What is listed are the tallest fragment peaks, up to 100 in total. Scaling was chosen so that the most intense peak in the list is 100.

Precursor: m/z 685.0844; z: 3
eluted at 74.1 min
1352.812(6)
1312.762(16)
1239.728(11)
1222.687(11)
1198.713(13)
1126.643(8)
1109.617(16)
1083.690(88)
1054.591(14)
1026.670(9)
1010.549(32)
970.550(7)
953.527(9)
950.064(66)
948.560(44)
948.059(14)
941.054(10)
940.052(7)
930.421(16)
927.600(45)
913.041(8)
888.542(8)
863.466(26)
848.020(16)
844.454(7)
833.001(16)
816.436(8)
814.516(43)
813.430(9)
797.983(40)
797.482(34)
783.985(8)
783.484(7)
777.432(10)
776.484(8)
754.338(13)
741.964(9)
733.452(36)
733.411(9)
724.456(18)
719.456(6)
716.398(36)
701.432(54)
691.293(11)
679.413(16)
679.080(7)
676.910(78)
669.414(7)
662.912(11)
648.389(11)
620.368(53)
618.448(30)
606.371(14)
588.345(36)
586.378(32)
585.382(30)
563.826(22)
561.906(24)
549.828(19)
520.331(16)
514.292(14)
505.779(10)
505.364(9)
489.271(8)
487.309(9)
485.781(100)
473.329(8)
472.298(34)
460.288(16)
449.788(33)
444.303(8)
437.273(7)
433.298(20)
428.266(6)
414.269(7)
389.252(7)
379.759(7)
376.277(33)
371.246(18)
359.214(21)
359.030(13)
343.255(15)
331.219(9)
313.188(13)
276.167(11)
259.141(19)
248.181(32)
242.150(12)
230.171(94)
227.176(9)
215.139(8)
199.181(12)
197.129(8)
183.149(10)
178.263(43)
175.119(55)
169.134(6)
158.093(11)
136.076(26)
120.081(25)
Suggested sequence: [+229.1629]-EIIRNDGVLLLQALTR (confidence 0.99)
Modifications: a TMT 6/10/11-plex tag on the N-terminus
Chemical formula: C88[13C]4H162N25[15N]O26
Precursor mass error: +2.7 ppm
Cleavages seen: 15 of 15
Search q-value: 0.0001
Measured neutral mass: 2052.231 Da
Explained peaks: 175.119: y_1, 276.167: y_2, 389.252: y_3, 460.288: y_4, 588.345: y_5, 701.432: y_6, 814.516: y_7, 927.600: y_8, 1026.670: y_9, 1083.690: y_10, 1198.713: y_11, 1312.762: y_12, 848.020: y_15^2+, 359.214: b_1, 472.298: b_2, 585.382: b_3, 371.246: b_4^2+, 428.266: b_5^2+, 970.550: b_6, 485.781: b_6^2+, 514.292: b_7^2+, 1126.643: b_8, 563.826: b_8^2+, 1239.728: b_9, 620.368: b_9^2+, 1352.812: b_10, 676.910: b_10^2+, 733.452: b_11^2+, 797.482: b_12^2+, 833.001: b_13^2+, 158.093: y_1-NH3, 259.141: y_2-NH3, 724.456: b_4-NH3, 953.527: b_6-NH3, 1010.549: b_7-NH3, 505.779: b_7-NH3^2+, 1109.617: b_8-NH3, 331.219: a_1, 444.303: a_2, 679.080: prec-H2O^3+, 679.413: prec-NH3^3+, 197.129: LT-H2O internal, 199.181: II-CO internal, 215.139: LT internal, 227.176: II internal, 242.150: LQ internal, 313.188: LQA internal, 230.171: intact tag, 797.983: b_12^2+ isotope

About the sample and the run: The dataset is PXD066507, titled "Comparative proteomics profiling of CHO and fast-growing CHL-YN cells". Sample: Cricetulus griseus. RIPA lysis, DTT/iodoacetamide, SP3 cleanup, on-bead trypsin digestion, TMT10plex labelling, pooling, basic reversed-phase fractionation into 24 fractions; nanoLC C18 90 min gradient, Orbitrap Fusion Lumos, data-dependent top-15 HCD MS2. Conditions of this sample: tmt channels: CHO-K1-IgG cells, CHL-YN-IgG cells, lung tissue (triplicates); fraction: 24. Peptides were produced with trypsin as the protease. Fragmentation was carried out by HCD, with Orbitrap Fusion Lumos as the instrument.